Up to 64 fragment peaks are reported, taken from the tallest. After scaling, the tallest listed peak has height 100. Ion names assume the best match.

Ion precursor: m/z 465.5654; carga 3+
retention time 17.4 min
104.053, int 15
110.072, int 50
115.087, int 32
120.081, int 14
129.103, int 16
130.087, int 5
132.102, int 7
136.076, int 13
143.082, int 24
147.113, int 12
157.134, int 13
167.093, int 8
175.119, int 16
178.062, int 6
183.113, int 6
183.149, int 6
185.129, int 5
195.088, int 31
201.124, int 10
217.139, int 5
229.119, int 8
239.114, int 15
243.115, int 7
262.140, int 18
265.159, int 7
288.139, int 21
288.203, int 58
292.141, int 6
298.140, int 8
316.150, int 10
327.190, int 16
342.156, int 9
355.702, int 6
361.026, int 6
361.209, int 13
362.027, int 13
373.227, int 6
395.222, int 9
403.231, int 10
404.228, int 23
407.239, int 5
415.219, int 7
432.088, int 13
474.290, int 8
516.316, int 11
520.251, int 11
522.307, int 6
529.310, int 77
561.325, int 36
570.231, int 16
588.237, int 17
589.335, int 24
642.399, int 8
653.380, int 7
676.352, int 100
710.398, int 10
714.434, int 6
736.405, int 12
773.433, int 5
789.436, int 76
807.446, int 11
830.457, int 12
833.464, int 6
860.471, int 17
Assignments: y1 +R at 175.119, y2 +I at 288.203, y3 +D at 403.231, y4 +I at 516.316, y5 +H at 653.380, y5^2+ at 327.190, y6 +G at 710.398, y6^2+ at 355.702, y7 +P at 807.446, y7^2+ at 404.228, b2 +HT at 239.114, b5 +SFD at 588.237, y7-H2O at 789.436, y7-H2O^2+ at 395.222, b5-H2O at 570.231, int. PGH at 292.141, int. PGHID at 520.251, imm. H at 110.072, imm. F at 120.081
What it could be:
1) HTSFDPGHIDIR (prob. 0.99)
Calculated monoisotopic mass: 1393.6739 Da
Error: +0.4 ppm
Intensity explained: 36%
Cleavages seen: 8 of 11
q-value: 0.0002
Observed mass: 1393.674 Da
Residues whose order the peaks leave open: H1-T2, S3-D5

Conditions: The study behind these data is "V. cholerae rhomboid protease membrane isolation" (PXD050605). Sample organism: Vibrio cholerae O1 biovar El Tor str. N16961. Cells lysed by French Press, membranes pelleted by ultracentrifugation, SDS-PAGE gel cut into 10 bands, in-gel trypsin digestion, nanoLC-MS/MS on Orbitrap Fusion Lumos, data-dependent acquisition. Recorded for this sample: strain: N16961; material: membrane fraction; fraction: gel band 10. Enzymatic digestion was performed using trypsin. The instrument was Orbitrap Fusion Lumos.